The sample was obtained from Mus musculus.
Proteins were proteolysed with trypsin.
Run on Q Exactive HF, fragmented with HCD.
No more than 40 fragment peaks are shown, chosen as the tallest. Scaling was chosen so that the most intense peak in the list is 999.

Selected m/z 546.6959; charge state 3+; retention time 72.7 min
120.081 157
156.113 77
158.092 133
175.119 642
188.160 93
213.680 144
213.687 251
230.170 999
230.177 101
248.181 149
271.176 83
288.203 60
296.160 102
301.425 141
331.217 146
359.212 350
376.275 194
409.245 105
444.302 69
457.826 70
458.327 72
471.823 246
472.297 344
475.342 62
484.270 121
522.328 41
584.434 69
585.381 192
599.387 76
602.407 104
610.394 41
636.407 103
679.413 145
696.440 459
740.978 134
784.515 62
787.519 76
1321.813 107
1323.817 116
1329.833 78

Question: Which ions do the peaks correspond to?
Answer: y1-NH3 (158.092) | y1 (175.119) | whole tag (230.170) | y2-NH3 (271.176) | y2 (288.203) | int(PPT) (296.160) | a1 (331.217) | b1 (359.212) | int(PPTI) (409.245) | a2 (444.302) | b4^2 (471.823) | b2 (472.297) | int(PPTIL) (522.328) | int(LIK[TMT6plex]) (584.434) | b3 (585.381) | y5 (599.387) | b7-H2O^2 (610.394) | y6-NH3 (679.413) | y6 (696.440)

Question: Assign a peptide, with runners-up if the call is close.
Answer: [TMT6plex]-ELIK[TMT6plex]PPTILR
Match confidence: 99%

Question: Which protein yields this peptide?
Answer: AP-3 complex subunit mu-1 (Ap3m1, Q9JKC8), residues 132 to 141; it is shared, with other genes numbering 1.

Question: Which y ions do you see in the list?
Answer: y1, y2, y5 and y6.

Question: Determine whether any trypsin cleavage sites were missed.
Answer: No missed sites.

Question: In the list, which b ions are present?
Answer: b1, b2, b3 and b4.